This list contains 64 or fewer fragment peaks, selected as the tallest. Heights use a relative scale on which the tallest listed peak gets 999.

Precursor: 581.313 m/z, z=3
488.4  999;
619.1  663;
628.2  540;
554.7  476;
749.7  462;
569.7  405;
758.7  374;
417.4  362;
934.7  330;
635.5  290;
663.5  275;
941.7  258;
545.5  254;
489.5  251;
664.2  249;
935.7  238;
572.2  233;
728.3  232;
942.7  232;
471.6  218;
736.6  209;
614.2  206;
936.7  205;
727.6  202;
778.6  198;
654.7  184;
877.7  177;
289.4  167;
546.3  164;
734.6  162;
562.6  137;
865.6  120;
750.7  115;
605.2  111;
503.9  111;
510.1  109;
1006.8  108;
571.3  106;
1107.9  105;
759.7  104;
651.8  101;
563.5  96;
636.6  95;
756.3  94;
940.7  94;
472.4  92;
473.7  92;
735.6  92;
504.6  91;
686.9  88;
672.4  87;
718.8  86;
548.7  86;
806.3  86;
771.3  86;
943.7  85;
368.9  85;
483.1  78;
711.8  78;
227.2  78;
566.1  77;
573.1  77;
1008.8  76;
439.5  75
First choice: ILVDHSIVETFAQGGR
How sure: high, 99%
Formula: C77H124N22O24
Monoisotopic mass: 1740.9159 Da
Cleavages seen: 10 of 15
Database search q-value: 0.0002
Precursor neutral mass: 1740.917 Da
Fragment annotation: 488.4 is y_5; 619.1 is b_11-18^2+; 628.2 is b_11^2+; 554.7 is b_10^2+; 749.7 is y_14-18^2+; 758.7 is y_14^2+; 417.4 is y_4; 635.5 is y_6; 663.5 is b_12^2+; 545.5 is b_10-18^2+; 489.5 is y_5 isotope; 736.6 is y_7; 727.6 is b_13^2+; 778.6 is b_7; 654.7 is b_12-18^2+; 877.7 is b_8; 289.4 is y_3; 865.6 is y_8; 503.9 is b_9^2+; 1006.8 is b_9; 1107.9 is b_10; 651.8 is y_12^2+; 636.6 is y_6 isotope; 756.3 is b_14^2+; 368.9 is y_7^2+; 483.1 is y_9^2+; 227.2 is b_2; 439.5 is b_8^2+

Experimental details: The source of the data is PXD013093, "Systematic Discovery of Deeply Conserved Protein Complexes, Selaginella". The material is from Selaginella moellendorffii. Recorded for this sample: run type: fraction series; material: green tissue; extract: native protein extract, size exclusion chromatography; fraction: SEC fraction 23. Peptides were generated by digestion with trypsin. Mass spectrometer used: Orbitrap Fusion Lumos. MS2 resolution: low (0.5 m/z tolerance).